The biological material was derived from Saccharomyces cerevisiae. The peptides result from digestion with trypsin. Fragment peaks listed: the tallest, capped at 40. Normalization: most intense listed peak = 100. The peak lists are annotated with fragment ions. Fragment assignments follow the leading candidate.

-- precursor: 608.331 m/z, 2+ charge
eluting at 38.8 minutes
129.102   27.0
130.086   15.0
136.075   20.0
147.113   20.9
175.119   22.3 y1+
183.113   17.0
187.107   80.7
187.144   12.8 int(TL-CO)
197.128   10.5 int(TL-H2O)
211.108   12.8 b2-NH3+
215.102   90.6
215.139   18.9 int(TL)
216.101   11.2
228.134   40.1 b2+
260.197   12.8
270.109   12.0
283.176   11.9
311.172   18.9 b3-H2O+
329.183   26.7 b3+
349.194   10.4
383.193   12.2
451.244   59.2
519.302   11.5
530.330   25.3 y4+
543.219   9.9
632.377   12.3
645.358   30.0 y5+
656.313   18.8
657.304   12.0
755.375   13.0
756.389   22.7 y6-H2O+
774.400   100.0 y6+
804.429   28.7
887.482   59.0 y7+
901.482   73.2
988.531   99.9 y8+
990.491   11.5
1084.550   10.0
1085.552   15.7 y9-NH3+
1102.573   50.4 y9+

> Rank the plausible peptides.
INTLEDELIR
Estimated confidence: high

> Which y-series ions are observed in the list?
y1, y4, y5, y6, y7, y8 and y9.

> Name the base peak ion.
It is y6+ at m/z 774.400: the last 6 residues (EDELIR), charge 1+.

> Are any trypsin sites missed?
No site was missed.

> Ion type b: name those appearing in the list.
b2 and b3.